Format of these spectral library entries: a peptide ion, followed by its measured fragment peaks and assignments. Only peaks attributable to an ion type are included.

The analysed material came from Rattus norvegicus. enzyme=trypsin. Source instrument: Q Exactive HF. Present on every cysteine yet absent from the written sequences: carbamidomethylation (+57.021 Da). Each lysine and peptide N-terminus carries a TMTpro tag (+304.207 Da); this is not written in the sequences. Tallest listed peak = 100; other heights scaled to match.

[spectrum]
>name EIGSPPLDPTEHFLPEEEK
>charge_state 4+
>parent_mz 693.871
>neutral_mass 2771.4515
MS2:
110.071 : 36 "immonium H"; 120.081 : 24 "immonium F"
227.103 : 10 "int. PE"; 305.215 : 10 "whole tag"
423.224 : 21 "int. PPLD"; 434.257 : 32 "b(1)"
451.320 : 52 "y(1)"; 547.341 : 18 "b(2)"
580.363 : 19 "y(2)"; 604.363 : 38 "b(3)"
612.278 : 14 "int. PTEHF"; 663.401 : 26 "a(4)"
673.385 : 54 "b(4)-H2O"; 691.395 : 98 "b(4)"
709.406 : 25 "y(3)"; 725.363 : 16 "int. PTEHFL"
838.448 : 13 "y(4)"; 917.491 : 9 "y(5)-H2O"
935.501 : 100 "y(5)"; 1048.586 : 19 "y(6)"
1113.613 : 12 "b(8)"; 1195.653 : 9 "y(7)"
1332.716 : 8 "y(8)"; 1577.814 : 9 "b(12)"
1659.855 : 23 "y(11)"; 1985.020 : 17 "y(14)"
Posterior probability: 0.99